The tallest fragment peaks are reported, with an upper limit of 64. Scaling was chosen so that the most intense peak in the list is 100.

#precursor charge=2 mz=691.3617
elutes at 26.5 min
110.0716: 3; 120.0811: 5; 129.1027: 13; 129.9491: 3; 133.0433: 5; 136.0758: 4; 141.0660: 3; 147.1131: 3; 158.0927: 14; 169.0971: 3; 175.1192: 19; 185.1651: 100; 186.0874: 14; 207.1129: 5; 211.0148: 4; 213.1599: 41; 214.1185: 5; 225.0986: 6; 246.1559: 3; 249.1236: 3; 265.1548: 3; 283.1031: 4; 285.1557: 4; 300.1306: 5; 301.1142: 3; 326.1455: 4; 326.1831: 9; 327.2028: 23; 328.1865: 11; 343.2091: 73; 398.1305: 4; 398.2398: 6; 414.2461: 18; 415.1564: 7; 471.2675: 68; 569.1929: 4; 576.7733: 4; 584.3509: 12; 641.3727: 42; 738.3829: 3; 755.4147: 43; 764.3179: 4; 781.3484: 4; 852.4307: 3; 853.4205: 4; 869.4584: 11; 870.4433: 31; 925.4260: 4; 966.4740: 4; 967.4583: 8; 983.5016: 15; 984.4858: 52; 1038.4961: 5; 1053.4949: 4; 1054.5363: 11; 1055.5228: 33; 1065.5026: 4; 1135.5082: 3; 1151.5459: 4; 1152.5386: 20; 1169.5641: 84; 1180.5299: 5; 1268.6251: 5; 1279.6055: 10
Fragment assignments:
175.1192 y1
246.1559 y2
343.2091 y3
414.2461 y4
471.2675 y5
584.3509 y6
641.3727 y7
755.4147 y8
870.4433 y9
984.4858 y10
1055.5228 y11
1169.5641 y12
1268.6251 y13
213.1599 b2
327.2028 b3
398.2398 b4
158.0927 y1-NH3
326.1831 y3-NH3
738.3829 y8-NH3
852.4307 y9-H2O
853.4205 y9-NH3
966.4740 y10-H2O
967.4583 y10-NH3
1038.4961 y11-NH3
1151.5459 y12-H2O
1152.5386 y12-NH3
576.7733 y12-NH3^2
781.3484 b8-NH3
185.1651 a2
169.0971 int AP
186.0874 int NA
214.1185 int VN
285.1557 int VNA
300.1306 int NAN
301.1142 int AND
415.1564 int NAND
Best match: LVNANDNGLGAPAR
Match confidence: secure, 99%
Alternatives: none close
Elemental formula: C57H96N20O20; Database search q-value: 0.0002; Protein match: Acidic mammalian chitinase-like (LOC116307680, A0A6P8J1N3); Protein positions: 271-284; Residues whose order the peaks leave open: none

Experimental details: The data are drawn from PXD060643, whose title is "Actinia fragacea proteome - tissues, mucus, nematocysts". Taxon: Actinia fragacea. Proteins were proteolysed with trypsin. Instrument: Q Exactive HF; fragmentation: HCD.